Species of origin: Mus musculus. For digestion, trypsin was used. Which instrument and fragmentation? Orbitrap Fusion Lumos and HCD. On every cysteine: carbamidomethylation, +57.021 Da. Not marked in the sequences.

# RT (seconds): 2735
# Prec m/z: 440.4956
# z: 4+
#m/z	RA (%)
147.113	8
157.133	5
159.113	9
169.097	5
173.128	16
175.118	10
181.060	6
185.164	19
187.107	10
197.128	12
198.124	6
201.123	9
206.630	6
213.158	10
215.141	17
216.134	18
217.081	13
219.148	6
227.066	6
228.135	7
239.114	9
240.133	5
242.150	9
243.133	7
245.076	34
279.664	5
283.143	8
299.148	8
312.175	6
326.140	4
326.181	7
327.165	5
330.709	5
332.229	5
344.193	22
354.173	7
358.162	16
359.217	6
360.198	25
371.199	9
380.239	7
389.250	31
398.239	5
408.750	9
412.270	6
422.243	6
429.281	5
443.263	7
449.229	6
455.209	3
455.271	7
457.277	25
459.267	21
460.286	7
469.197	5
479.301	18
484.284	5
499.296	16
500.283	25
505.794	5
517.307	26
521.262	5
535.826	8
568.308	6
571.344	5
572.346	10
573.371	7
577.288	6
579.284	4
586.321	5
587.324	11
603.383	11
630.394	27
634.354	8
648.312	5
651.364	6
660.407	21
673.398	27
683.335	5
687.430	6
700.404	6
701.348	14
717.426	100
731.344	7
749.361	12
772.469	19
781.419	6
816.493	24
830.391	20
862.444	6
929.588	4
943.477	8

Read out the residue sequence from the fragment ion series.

The precursor's neutral mass is 1757.953 Da, given m/z 440.4956 and charge 4+.

For the y series, read from the C-terminus and start from water plus a proton (19.018):
y1 147.113: +128.095 = K
y ion 389.250: +242.137 = a gap that may be E + L/I, or K + N (this step gives no order)
y ion 517.307: +128.057 = Q
y ion 630.394: +113.087 = L/I
y ion 717.426: +87.032 = S
y ion 816.493: +99.067 = V
y ion 929.588: +113.095 = L/I
Taking the last y ion from MH+ leaves 829.37 = a gap that this step does not resolve

b-ion series, N-terminus onward, starting at 1.007 (a proton):
b2 216.134: +215.127 = a gap that may be K + S (this step gives no order)
b3 344.193: +128.059 = Q
b4 457.277: +113.084 = L/I
b5 586.321: +129.044 = E
b6 701.348: +115.027 = D
b7 830.391: +129.043 = E
b8 943.477: +113.086 = L/I

Combined: (215.127 Da)QLEDELVSLQ(242.137 Da)K. These steps give only the mass of each gap. Mass does not tell L from I, so L stands for either.

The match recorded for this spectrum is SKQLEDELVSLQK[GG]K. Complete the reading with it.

The gap of 215.127 is SK, calculated 215.127.
The gap of 242.137 is K[GG], calculated 242.138.
Whole peptide: calculated 1757.952 Da, measured 1757.953.

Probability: 99%
Marked peaks: 717.426 is y5, 389.250 is y2, 630.394 is y4, 517.307 is y3, 500.283 is y3-NH3, 457.277 is b4, 816.493 is y6, 344.193 is b3, 830.391 is b7, 216.134 is b2, 358.162 is internal LED, 499.296 is y3-H2O, 701.348 is b6, 587.324 is y9++, 408.750 is y6++, 943.477 is b8, 147.113 is y1, 326.181 is b3-H2O, 568.308 is b5-H2O, 359.217 is y5++, 198.124 is b2-H2O, 700.404 is y5-NH3, 327.165 is b3-NH3, 683.335 is b6-H2O, 586.321 is b5, 429.281 is a4, 929.588 is y7